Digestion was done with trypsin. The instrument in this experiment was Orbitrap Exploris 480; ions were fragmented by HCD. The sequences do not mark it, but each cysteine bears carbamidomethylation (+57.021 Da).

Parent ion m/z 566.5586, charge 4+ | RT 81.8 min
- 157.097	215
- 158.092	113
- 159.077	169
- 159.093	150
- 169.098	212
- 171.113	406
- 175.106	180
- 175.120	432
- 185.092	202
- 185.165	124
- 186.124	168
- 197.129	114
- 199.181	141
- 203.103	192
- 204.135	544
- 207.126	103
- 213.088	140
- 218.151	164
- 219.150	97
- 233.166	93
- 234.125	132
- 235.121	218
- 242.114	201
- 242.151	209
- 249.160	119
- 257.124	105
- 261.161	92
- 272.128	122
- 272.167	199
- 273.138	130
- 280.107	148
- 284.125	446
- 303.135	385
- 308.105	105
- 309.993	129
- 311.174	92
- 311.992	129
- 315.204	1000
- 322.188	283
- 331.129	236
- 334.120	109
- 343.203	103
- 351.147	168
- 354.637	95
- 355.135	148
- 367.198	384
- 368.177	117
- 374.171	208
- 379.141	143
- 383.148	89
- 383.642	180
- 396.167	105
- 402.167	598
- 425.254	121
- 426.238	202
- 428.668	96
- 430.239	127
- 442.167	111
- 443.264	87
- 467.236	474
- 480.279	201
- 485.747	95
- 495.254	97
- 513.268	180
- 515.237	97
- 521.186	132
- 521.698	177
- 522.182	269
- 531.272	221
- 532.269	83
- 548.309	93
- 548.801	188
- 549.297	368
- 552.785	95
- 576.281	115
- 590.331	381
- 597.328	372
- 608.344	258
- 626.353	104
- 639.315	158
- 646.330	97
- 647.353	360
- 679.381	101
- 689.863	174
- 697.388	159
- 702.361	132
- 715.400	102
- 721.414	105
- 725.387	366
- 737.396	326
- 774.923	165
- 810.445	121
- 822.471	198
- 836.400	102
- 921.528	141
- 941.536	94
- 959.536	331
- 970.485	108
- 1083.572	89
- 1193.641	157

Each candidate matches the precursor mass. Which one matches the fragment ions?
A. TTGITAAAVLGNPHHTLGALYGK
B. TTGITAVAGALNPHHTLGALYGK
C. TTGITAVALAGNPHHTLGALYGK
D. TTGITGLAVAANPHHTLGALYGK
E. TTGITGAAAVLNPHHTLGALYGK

It is D, TTGITGLAVAANPHHTLGALYGK.

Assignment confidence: confident, 99%
Ion assignments:
204.135 y2
367.198 y3
480.279 y4
608.344 y6
721.414 y7
822.471 y8
959.536 y9
548.801 y10++
1193.641 y11
597.328 y11++
689.863 y13++
725.387 y14++
774.923 y15++
810.445 y16++
203.103 b2
531.272 b6
715.400 b8
186.124 y2-H2O
941.536 y9-H2O
185.092 b2-H2O
242.114 b3-H2O
513.268 b6-H2O
626.353 b7-H2O
697.388 b8-H2O
175.106 a2
242.151 int(GLA)
257.124 int(AAN)